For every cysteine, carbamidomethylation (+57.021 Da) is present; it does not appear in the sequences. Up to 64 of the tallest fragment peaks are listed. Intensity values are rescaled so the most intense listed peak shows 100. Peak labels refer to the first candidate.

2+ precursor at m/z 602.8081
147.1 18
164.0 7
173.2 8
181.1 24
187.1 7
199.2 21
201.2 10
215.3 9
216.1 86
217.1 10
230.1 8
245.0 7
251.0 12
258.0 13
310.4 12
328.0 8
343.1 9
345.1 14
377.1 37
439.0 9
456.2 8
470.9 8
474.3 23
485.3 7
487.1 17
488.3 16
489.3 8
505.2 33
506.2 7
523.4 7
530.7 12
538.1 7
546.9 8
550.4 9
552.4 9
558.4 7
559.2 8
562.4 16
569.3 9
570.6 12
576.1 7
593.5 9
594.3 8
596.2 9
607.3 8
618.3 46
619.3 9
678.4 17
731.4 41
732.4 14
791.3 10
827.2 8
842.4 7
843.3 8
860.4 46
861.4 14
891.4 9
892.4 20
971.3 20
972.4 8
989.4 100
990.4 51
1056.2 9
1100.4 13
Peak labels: 147.1 = y1, 377.1 = y3, 505.2 = y4, 618.3 = y5, 731.4 = y6, 860.4 = y7, 989.4 = y8, 216.1 = b2, 345.1 = b3, 842.4 = y7-18, 1100.4 = y9-17, 328.0 = b3-17, 456.2 = b4-18, 506.2 = y4 iso1, 619.3 = y5 iso1, 732.4 = y6 iso1, 861.4 = y7 iso1, 990.4 = y8 iso1
Sequence: SQEELLQTEK, probability 0.99
Mods: none; Elemental formula: C50H85N13O21; Cleavages seen: 7 of 9; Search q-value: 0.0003; Protein's organism: Filifactor alocis; Neutral mass: 1203.602 Da; Order not fixed by the main ion series: S1-Q2, T8-E9

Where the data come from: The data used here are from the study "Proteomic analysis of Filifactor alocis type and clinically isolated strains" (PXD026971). Source organism: Filifactor alocis. The protease here was trypsin. Fragment spectra were generated by HCD and measured on Orbitrap Fusion. The fragment scans are low resolution (about ±0.5 m/z).